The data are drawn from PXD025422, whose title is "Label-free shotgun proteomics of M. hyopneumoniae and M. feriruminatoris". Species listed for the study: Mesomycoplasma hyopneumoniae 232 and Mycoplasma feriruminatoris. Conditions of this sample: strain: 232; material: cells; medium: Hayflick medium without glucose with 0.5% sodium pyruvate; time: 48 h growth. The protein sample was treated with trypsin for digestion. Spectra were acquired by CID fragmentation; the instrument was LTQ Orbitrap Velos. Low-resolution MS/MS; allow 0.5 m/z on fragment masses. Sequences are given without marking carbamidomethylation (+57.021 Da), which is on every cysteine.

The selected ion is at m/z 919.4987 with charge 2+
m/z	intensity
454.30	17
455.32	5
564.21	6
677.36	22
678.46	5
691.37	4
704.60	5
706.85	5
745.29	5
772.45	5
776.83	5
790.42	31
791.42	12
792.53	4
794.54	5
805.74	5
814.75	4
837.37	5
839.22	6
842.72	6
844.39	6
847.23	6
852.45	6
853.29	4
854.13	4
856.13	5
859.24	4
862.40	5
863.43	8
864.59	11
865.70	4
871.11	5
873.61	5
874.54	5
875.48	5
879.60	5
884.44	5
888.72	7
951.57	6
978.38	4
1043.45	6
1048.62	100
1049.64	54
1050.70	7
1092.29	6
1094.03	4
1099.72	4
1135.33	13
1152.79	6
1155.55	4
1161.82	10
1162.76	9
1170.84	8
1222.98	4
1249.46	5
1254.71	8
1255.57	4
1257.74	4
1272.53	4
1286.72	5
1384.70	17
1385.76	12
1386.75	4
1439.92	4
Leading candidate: DAVIDYLPSPVDVPPIK - very strong
Formula: C86H136N18O26 | Precursor error: -2.4 ppm | Share of listed intensity explained: 57% | Protein: Elongation factor G (fusA, Q601W8) | Position in protein: 272-288 | Precursor neutral mass: 1836.983 Da | Peptide ends: one end was not made by the enzyme
Fragment assignments: y4 (454.30); y4 13C (455.32); b6 (677.36); b6 13C (678.46); b7-18 (772.45); b7 (790.42); b7 13C (791.42); y8 (864.59); y8 13C (865.70); y9 (951.57); y10 (1048.62); y10 13C (1049.64); y11 (1161.82); y11 13C (1162.76); b13 (1384.70); b13 13C (1385.76); y13 (1439.92)